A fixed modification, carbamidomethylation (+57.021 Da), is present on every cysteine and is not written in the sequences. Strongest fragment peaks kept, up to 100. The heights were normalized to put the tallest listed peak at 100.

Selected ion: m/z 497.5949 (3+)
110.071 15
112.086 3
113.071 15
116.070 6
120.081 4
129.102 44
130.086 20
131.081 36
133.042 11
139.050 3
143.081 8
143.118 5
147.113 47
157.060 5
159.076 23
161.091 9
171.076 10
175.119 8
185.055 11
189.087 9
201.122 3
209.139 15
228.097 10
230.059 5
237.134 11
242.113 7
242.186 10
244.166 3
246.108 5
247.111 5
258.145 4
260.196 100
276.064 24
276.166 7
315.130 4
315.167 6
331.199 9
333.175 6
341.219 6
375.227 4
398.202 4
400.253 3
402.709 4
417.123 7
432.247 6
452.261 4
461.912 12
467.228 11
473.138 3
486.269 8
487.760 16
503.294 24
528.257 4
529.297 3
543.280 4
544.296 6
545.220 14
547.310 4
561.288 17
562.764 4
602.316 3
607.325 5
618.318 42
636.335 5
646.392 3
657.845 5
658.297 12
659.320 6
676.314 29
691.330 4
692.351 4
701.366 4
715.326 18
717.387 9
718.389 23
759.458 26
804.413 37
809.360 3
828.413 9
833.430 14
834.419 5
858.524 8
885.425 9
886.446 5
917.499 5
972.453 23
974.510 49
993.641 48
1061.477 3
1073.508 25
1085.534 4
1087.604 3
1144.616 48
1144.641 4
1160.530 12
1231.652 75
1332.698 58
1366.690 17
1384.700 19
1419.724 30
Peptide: ASTSGLGIKDEGDIK
Confidence in the match: 0.99
Next best: nothing close
Precursor mass error: +0.3 ppm | Intensity explained: 55% | Bond coverage: 14 of 14 | Residues whose order the peaks leave open: none
Fragment ions: 147.113 -> y1; 260.196 -> y2; 375.227 -> y3; 432.247 -> y4; 561.288 -> y5; 676.314 -> y6; 804.413 -> y7; 402.709 -> y7++; 917.499 -> y8; 974.510 -> y9; 487.760 -> y9++; 1087.604 -> y10; 544.296 -> y10++; 1144.616 -> y11; 1231.652 -> y12; 1332.698 -> y13; 1419.724 -> y14; 159.076 -> b2; 129.102 -> y1-H2O; 130.086 -> y1-NH3; 242.186 -> y2-H2O; 543.280 -> y5-H2O; 658.297 -> y6-H2O; 607.325 -> y12-H2O++; 657.845 -> y13-H2O++; 701.366 -> y14-H2O++; 242.113 -> b3-H2O; 131.081 -> a2; 161.091 -> int. ST-CO; 171.076 -> int. ST-H2O; 189.087 -> int. ST; 228.097 -> int. TSG-H2O; 246.108 -> int. TSG; 258.145 -> int. SGL; 315.167 -> int. SGLG; 341.219 -> int. GLGI; 417.123 -> int. DEGD

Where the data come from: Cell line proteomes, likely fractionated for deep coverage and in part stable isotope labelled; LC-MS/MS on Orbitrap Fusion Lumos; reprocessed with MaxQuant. enzyme=trypsin. Acquired on Orbitrap Fusion Lumos.